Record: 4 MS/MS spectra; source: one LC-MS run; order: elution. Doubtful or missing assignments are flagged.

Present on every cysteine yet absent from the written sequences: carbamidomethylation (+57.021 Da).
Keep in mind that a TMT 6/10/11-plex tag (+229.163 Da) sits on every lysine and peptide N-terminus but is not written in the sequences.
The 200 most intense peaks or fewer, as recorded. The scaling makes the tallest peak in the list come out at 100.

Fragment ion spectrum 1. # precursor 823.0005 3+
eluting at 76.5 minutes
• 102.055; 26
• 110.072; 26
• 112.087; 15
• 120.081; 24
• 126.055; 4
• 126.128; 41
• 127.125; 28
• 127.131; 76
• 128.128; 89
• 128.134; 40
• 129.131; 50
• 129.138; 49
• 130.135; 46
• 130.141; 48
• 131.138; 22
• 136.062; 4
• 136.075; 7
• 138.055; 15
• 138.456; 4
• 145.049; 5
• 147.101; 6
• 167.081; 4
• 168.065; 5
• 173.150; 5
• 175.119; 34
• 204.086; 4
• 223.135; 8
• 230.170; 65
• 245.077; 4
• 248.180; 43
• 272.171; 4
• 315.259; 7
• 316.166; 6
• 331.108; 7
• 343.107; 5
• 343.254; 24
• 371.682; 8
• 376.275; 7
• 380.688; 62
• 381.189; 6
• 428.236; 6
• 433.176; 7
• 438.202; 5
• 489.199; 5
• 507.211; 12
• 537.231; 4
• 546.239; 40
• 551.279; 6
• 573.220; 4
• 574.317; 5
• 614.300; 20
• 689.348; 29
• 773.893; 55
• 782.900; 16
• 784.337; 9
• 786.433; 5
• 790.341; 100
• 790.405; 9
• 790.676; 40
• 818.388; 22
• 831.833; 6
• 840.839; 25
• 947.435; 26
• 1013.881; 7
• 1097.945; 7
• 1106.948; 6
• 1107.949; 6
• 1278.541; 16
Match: IACDEEFS[Phospho]DSEDEGEGGRR
Conf.: leaning, 80%
Other contenders: IACDEEFSDS[Phospho]EDEGEGGRR, doubtful, 20%
The fragments leave the site open.
Measured neutral mass: 2465.980 Da
Peak assignments (best match):
790.34 parent-H3PO4+++
128.13 reporter
127.13 reporter
230.17 intact tag
380.69 y7++
129.13 reporter
129.14 reporter
130.14 reporter
130.14 reporter
126.13 reporter
790.68 parent-H3PO4+++ isotope
128.13 reporter
546.24 y10++
175.12 y1+
689.35 b4+
127.13 reporter
102.06 immonium E
947.44 b6+
840.84 y15-H3PO4++
343.25 b1+
120.08 immonium F
131.14 reporter
818.39 b5+
614.30 y6-NH3+
1278.54 b9-H3PO4+
112.09 immonium R-NH3
371.68 y7-H2O++
223.14 y4++
1097.95 b18-H3PO4++
315.26 a1+
1013.88 y18-H3PO4++
381.19 y7++ isotope
316.17 y6++
428.24 y4-NH3+
574.32 b3+
438.20 y8++
537.23 y10-H2O++
245.08 internal-DE

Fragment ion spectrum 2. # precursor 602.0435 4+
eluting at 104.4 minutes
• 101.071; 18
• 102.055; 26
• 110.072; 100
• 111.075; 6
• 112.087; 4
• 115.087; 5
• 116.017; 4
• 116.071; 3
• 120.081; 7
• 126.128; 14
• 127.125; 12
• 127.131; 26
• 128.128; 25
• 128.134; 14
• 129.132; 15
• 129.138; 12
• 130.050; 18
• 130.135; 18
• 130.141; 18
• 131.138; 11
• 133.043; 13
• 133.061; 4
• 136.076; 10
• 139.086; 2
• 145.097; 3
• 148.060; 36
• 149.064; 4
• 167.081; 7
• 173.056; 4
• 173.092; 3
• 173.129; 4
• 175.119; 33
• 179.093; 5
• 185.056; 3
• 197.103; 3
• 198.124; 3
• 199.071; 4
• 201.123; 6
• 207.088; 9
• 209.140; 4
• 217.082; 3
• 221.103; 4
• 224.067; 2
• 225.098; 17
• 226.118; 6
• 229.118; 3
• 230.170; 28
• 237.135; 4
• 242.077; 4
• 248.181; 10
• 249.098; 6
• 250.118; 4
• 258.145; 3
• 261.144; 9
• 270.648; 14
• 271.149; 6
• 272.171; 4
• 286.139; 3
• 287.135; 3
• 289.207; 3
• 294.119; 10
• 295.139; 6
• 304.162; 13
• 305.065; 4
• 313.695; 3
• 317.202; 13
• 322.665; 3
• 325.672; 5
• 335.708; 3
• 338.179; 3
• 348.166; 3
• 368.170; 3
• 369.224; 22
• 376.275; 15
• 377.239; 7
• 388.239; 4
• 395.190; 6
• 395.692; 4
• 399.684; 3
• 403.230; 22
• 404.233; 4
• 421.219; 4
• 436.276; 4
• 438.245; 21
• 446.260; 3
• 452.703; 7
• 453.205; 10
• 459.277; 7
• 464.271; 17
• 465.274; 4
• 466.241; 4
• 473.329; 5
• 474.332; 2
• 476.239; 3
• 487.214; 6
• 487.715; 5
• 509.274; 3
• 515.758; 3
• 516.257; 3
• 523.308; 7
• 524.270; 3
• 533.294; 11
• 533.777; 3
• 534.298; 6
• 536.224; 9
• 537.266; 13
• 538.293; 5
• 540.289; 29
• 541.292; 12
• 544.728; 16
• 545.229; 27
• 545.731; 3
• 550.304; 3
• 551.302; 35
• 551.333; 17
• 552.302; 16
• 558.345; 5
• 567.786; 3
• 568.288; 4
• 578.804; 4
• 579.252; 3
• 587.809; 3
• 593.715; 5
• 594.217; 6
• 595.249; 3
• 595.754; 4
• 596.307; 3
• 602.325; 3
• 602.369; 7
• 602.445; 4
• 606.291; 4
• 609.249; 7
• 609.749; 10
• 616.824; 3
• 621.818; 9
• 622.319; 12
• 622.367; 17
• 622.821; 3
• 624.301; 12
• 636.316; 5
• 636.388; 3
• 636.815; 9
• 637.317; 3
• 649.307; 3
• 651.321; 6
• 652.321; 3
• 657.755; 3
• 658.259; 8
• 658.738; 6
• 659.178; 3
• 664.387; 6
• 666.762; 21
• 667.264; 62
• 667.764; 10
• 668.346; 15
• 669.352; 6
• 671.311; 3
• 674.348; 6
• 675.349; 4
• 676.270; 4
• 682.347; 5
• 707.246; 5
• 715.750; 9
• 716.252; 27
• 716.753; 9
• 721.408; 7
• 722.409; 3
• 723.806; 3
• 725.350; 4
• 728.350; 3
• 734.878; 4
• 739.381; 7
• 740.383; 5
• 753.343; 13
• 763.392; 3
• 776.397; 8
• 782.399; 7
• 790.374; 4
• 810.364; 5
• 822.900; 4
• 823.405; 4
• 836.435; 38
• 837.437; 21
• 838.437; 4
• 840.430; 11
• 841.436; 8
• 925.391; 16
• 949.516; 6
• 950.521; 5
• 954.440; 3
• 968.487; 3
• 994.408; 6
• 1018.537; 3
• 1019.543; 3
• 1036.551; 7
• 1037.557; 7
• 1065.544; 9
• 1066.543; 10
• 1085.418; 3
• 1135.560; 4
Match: SFSLGDLSHS[Phospho]PQTAQHVER
Conf.: confident, 99%
Precursor mass error: +3.1 ppm | Bond coverage: 17 of 18 | Measured neutral mass: 2404.145 Da
Peak assignments:
110.07 immonium H
836.44 b6+
551.30 b3+
175.12 y1+
540.29 y4+
230.17 intact tag
102.06 immonium E
127.13 reporter
128.13 reporter
403.23 y3+
837.44 b6+ isotope
130.14 reporter
130.14 reporter
101.07 immonium Q
464.27 b2+
552.30 b3+ isotope
129.13 reporter
668.35 y5+
270.65 y4++
126.13 reporter
128.13 reporter
317.20 b1+
304.16 y2+
622.32 b10-H3PO4++ isotope
541.29 y4+ isotope
129.14 reporter
127.13 reporter
840.43 y7+
533.29 b3-H2O+
131.14 reporter
1066.54 y9+ isotope
1065.54 y9+
621.82 b10-H3PO4++
841.44 y7+ isotope
1037.56 b8+ isotope
120.08 immonium F
721.41 b5+
739.38 y6+
1036.55 b8+
523.31 a3+
949.52 b7+
669.35 y5+ isotope
651.32 y5-NH3+
664.39 b4+
271.15 y4++ isotope
111.08 immonium H isotope
534.30 b3-H2O+ isotope
740.38 y6+ isotope
325.67 y5-H2O++
636.32 y11-H3PO4++
950.52 b7+ isotope
404.23 y3+ isotope
465.27 b2+ isotope
112.09 immonium R-NH3
838.44 b6+ 2nd isotope
436.28 a2+
446.26 b2-H2O+
722.41 b5+ isotope
1018.54 b8-H2O+
289.21 a1+
1019.54 b8-H2O+ isotope
652.32 y5-NH3+ isotope
524.27 y9-H2O++
636.39 a4+
287.14 y2-NH3+
476.24 y8-NH3++
258.15 internal-SLG
286.14 internal-LGD
622.82 b10-H3PO4++ 2nd isotope
968.49 y8+
567.79 y10-H3PO4++

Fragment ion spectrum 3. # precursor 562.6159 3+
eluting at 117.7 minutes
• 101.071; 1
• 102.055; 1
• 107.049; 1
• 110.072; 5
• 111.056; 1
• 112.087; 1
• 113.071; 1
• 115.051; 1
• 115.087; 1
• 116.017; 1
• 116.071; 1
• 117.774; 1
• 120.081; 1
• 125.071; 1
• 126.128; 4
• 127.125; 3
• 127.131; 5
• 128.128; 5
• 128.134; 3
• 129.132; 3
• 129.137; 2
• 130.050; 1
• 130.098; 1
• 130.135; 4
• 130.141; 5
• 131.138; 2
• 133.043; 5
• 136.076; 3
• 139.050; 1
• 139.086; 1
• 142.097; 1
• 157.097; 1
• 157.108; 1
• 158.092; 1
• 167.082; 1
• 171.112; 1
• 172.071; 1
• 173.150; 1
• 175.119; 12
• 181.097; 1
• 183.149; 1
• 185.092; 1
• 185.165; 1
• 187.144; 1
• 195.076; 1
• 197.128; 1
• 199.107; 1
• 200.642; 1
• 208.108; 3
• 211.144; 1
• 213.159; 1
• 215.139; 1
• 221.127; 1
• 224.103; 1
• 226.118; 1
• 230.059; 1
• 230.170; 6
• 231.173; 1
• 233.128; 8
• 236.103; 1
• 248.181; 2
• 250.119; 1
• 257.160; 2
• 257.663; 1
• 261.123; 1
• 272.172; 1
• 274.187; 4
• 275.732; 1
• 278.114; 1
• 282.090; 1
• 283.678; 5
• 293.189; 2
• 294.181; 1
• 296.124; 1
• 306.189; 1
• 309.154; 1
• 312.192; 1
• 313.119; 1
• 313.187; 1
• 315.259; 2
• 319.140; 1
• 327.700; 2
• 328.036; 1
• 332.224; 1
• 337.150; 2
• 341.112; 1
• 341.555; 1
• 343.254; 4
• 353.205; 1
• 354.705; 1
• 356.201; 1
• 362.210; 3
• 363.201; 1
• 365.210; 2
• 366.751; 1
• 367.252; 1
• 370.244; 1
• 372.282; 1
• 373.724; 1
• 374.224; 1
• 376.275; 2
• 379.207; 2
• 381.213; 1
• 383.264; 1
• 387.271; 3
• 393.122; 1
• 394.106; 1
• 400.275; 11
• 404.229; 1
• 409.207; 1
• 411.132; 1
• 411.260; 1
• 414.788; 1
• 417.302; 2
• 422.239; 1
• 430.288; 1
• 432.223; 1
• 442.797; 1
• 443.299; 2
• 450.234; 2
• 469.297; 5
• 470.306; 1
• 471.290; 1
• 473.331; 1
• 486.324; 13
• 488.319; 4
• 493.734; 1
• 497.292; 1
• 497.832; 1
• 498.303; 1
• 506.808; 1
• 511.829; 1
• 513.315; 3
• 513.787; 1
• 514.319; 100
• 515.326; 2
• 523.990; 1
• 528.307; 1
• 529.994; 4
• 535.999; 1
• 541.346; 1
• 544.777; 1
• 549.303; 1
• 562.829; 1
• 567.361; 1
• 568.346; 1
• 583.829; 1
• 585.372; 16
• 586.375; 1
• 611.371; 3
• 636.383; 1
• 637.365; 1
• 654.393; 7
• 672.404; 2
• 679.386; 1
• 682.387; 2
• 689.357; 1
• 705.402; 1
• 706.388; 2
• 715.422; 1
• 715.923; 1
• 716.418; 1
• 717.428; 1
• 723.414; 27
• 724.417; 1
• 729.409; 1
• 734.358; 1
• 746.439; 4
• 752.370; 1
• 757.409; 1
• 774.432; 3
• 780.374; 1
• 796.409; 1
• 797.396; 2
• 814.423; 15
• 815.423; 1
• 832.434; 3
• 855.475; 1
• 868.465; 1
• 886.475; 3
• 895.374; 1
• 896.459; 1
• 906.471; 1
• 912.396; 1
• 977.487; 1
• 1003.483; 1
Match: LGNPYCS[Phospho]PTLVR
Conf.: confident, 99%
Precursor mass error: +2.8 ppm | Bond coverage: 11 of 11 | Measured neutral mass: 1684.826 Da
Peak assignments:
514.32 b3+
585.37 y5+
814.42 y7-H3PO4+
486.32 a3+
175.12 y1+
400.28 b2+
233.13 internal-PY-CO
654.39 y6-H3PO4+
230.17 intact tag
127.13 reporter
133.04 immonium C(cam)
128.13 reporter
130.14 reporter
488.32 y4+
746.44 a5+
343.25 b1+
274.19 y2+
130.14 reporter
126.13 reporter
136.08 immonium Y
774.43 b5+
127.13 reporter
129.13 reporter
387.27 y3+
611.37 b4+
128.13 reporter
131.14 reporter
129.14 reporter
315.26 a1+
327.70 y6-H3PO4++
257.16 y2-NH3+
293.19 y5++
515.33 b3+ isotope
977.49 y8-H3PO4+
815.42 y7-H3PO4+ isotope
567.36 y5-H2O+
158.09 y1-NH3+
181.10 internal-PT-H2O
112.09 immonium R-NH3
261.12 internal-PY
199.11 internal-PT
1003.48 b7-H3PO4+
171.11 internal-PT-CO
312.19 internal-PTL
370.24 y3-NH3+
470.31 y4-H2O+
197.13 internal-TL-H2O
185.17 internal-LV-CO
215.14 internal-TL
757.41 b5-NH3+
294.18 internal-PTL-H2O
586.38 y5+ isotope
568.35 y5-NH3+
497.29 b3-NH3+
895.37 y7-NH3+
328.04 internal-CS[Phospho]
912.40 y7+
213.16 internal-LV
231.17 intact tag isotope
734.36 y6-H2O+
372.28 a2+
752.37 y6+
471.29 y4-NH3+
411.26 internal-PTLV
187.14 internal-TL-CO
157.11 y1-H2O+
172.07 internal-GN

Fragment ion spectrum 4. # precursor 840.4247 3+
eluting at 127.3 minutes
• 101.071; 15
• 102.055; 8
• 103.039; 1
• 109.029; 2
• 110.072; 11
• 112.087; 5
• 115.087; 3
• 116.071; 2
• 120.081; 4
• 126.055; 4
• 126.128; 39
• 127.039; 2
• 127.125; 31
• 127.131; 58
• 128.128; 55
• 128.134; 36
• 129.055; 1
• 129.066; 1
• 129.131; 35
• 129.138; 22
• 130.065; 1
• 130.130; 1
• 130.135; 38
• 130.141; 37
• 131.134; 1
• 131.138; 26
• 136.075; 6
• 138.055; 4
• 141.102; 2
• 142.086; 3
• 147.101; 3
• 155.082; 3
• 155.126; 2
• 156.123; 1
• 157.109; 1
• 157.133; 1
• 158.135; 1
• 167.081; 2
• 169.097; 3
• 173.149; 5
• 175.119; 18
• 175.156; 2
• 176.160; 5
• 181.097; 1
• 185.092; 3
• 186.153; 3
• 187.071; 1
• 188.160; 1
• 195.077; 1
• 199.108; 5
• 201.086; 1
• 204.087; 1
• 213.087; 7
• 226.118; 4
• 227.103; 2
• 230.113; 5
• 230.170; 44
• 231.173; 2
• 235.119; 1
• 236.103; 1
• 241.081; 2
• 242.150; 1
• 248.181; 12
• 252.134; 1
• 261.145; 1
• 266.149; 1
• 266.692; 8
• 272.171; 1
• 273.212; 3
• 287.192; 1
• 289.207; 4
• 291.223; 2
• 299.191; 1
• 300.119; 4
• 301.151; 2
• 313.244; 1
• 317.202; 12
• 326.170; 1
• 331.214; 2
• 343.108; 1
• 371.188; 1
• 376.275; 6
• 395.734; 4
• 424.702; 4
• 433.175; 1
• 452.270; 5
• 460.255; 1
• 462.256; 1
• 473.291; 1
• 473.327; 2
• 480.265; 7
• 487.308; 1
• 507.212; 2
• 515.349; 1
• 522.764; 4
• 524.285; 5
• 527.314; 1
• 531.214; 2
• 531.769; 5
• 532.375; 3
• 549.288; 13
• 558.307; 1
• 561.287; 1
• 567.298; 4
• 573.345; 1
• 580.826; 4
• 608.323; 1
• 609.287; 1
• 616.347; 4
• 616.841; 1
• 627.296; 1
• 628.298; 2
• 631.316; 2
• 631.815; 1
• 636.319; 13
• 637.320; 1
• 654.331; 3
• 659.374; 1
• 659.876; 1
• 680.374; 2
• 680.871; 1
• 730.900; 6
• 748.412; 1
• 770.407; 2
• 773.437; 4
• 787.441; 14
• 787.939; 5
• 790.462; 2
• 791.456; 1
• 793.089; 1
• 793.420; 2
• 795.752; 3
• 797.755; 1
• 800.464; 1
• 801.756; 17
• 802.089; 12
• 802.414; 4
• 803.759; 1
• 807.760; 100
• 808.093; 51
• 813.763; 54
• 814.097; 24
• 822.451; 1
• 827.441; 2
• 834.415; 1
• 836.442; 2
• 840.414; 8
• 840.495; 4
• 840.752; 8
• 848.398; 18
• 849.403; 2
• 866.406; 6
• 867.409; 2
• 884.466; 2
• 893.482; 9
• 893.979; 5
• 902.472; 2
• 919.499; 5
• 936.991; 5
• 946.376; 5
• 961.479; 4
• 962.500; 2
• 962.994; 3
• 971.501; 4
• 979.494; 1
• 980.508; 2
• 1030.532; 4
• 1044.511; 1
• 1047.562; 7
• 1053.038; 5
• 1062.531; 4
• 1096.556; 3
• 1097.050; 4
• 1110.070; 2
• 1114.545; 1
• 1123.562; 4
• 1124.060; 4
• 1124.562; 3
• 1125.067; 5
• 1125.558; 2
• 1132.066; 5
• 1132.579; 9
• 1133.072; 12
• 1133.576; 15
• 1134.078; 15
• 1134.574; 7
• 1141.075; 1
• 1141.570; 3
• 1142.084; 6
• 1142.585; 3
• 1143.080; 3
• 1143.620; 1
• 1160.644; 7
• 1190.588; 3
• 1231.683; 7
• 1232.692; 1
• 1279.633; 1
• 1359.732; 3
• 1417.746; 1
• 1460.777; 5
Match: SYSS[Phospho]PDITQALQEEEKR
Conf.: fairly confident, 85%
Other contenders: SYS[Phospho]SPDITQALQEEEKR, doubtful, 15%
The fragments leave the site open.
Precursor mass error: +6.5 ppm | Bond coverage: 15 of 16 | Measured neutral mass: 2518.252 Da
Peak assignments (best match):
807.76 parent-H3PO4+++
127.13 reporter
128.13 reporter
808.09 parent-H3PO4+++ isotope
230.17 intact tag
126.13 reporter
130.14 reporter
130.14 reporter
128.13 reporter
129.13 reporter
127.13 reporter
131.14 reporter
129.14 reporter
848.40 b6-H3PO4+
175.12 y1+
101.07 immonium Q
787.44 y11++
549.29 b3-H2O+
636.32 b4-H3PO4+
317.20 b1+
893.48 y13++
102.06 immonium E
840.41 parent+++
266.69 y2++
840.75 parent+++ isotope
1160.64 y7+
213.09 internal-PD
1231.68 y8+
1047.56 y6+
480.27 b2+
136.08 immonium Y
730.90 y10++
1053.04 y16-H3PO4++
946.38 b6+
524.29 y6++
1460.78 y10+
787.94 y11++ isotope
230.11 internal-TQ
893.98 y13++ isotope
112.09 immonium R-NH3
452.27 a2+
919.50 y5+
961.48 b7-H3PO4+
395.73 y4++
580.83 y7++
1062.53 b8-H3PO4+
1030.53 y6-NH3+
971.50 y15-H3PO4++
616.35 y8++
289.21 a1+
567.30 b3+
773.44 y4-NH3+
1359.73 y9+
532.38 y2+
1190.59 b9-H3PO4+
185.09 internal-PD-CO
849.40 b6-H3PO4+ isotope
836.44 y12-NH3++
902.47 y5-NH3+
231.17 intact tag isotope
680.37 y9++
790.46 y4+
301.15 internal-TQA
331.21 y3++
637.32 b4-H3PO4+ isotope
131.13 reporter
460.26 y5++
834.42 parent-H2O+++
242.15 internal-LQ
680.87 y9++ isotope
130.13 reporter
326.17 internal-PDI
462.26 b2-H2O+
515.35 y2-NH3+
1232.69 y8+ isotope
1143.62 y7-NH3+
487.31 internal-EK
157.11 y1-H2O+

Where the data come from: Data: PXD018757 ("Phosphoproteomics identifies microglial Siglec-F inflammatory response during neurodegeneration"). Species: Mus musculus. Digest: trypsin. MS2 fragmentation method: HCD.